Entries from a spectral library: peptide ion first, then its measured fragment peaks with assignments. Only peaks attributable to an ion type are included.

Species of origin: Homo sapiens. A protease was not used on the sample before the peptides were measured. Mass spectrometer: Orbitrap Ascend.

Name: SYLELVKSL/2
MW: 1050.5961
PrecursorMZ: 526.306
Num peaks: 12
132.102 62 y1
136.076 47 Y immonium
201.124 29 y2-H2O
215.139 15 y4-NH3^2+
219.134 100 y2
223.108 85 a2
251.103 20 b2
347.229 21 y3
559.382 16 y5
688.426 23 y6
801.508 26 y7
903.479 28 b8-NH3
Certainty: secure, 99%

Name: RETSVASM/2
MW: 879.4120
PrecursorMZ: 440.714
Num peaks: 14
150.059 36 y1
219.080 4 y2-H2O
237.091 40 y2
290.117 8 y3-H2O
431.708 5 precursor-H2O^2+
456.221 7 b4-H2O
474.232 15 b4
545.305 35 a5
573.299 59 b5
616.343 45 a6
644.337 100 b6
703.375 20 a7
713.358 24 b7-H2O
731.370 49 b7
Certainty: secure, 98%

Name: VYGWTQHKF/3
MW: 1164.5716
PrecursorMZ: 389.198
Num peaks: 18
110.071 14 H immonium
120.081 100 F immonium
136.076 87 Y immonium
159.092 22 W immonium
166.087 33 y1
216.113 15 GW-CO internal
235.145 16 a2
244.108 12 GW internal
266.162 20 HK internal
294.182 10 y2
367.173 10 TQH internal
423.716 6 y6^2+
431.239 14 y3
495.268 7 TQHK internal
533.759 4 y8^2+
660.346 24 y5
846.425 6 y6
903.449 26 y7
Certainty: secure, 99%

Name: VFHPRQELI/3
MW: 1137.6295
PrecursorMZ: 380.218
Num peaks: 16
110.071 55 H immonium
120.081 56 F immonium
132.102 21 y1
219.149 31 a2
382.220 6 PRQ internal
383.212 4 b6^2+
384.203 46 b3
511.263 79 PRQE internal
620.329 37 b5-NH3
624.348 45 PRQEL internal
737.426 7 y6-H2O
755.443 47 y6
866.469 43 a7
894.459 100 b7
979.550 7 a8
1007.539 7 b8
Certainty: probable, 95%